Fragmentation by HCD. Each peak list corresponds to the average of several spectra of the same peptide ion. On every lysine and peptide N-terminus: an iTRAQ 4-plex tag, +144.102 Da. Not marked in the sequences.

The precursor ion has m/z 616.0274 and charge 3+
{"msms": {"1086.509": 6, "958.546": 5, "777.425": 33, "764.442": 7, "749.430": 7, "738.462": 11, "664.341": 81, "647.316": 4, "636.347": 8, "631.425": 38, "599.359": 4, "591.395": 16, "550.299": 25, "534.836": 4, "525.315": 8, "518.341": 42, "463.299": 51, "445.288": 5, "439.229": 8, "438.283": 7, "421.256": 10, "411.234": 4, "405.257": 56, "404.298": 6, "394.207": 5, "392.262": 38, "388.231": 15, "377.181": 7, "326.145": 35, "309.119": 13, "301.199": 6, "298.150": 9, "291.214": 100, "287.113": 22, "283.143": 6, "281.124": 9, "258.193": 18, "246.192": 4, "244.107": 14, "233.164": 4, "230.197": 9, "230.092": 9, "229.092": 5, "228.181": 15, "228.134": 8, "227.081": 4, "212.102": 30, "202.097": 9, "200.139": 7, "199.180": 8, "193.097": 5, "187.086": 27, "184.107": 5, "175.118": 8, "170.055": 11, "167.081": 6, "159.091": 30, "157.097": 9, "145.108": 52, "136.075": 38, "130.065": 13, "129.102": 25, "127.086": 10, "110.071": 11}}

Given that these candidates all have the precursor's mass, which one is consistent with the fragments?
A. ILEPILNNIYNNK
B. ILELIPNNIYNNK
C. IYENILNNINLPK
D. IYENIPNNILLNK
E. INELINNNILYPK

(D)
b and y ions with a match: 3 for A, 3 for B, 6 for C, 9 for D and 2 for E.

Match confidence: secure
Fragment matches:
- 136.075: imm(Y)
- 145.108: cleaved tag
- 184.107: internal-PN-CO
- 200.139: internal-NI-CO
- 212.102: internal-PN
- 228.134: internal-NI
- 229.092: internal-NN
- 230.197: a1+
- 258.193: b1+
- 291.214: y1+
- 326.145: internal-PNN
- 388.231: y2-NH3+
- 405.257: y2+
- 421.256: b2+
- 439.229: internal-NIPN
- 518.341: y3+
- 550.299: b3+
- 631.425: y4+
- 636.347: a4+
- 647.316: b4-NH3+
- 664.341: b4+
- 749.430: a5+
- 777.425: b5+